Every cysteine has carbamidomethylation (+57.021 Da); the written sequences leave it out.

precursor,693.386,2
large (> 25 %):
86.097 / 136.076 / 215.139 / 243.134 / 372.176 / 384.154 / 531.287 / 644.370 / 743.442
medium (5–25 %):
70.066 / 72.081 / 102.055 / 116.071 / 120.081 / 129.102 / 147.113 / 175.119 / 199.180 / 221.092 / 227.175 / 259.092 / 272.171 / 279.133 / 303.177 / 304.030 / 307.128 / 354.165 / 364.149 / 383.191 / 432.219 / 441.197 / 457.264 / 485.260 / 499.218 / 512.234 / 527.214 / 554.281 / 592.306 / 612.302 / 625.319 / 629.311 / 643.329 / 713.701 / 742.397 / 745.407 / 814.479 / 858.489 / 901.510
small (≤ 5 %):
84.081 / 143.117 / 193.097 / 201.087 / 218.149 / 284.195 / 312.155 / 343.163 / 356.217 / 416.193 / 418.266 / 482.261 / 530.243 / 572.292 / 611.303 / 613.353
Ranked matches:
* IEELSAVIVEQR (99%)
Modified residues: none | Formula: C60H104N16O21 | Matched intensity: 63% | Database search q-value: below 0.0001 | Protein match: 60S ribosomal protein L36 (CNAG_03510, J9VR33) | Species: Cryptococcus neoformans | Observed mass: 1384.757 Da | Stretches of unproven order: I1-E2
Peak identities: 243.13: b2, 86.10: L/I immonium, 372.18: b3, 644.37: y5, 215.14: a2, 531.29: y4, 743.44: y6, 432.22: y3, 303.18: y2, 485.26: b4, 901.51: y8, 259.09: internal EE, 72.08: V immonium, 814.48: y7, 175.12: y1, 643.33: b6, 554.28: b5-H2O, 457.26: a4, 102.06: E immonium, 742.40: b7, 354.17: b3-H2O, 625.32: b6-H2O, 572.29: b5, 284.20: internal AVI

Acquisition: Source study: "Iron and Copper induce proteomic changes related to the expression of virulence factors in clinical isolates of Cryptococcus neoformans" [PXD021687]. Source organism: Cryptococcus neoformans VNI. Experimental condition: strain: clinical isolate 2807 (VNI); material: cytoplasmic protein extract of yeast cells; medium: minimal medium. Protease for the digest: trypsin. What were the spectra measured on? Q Exactive HF.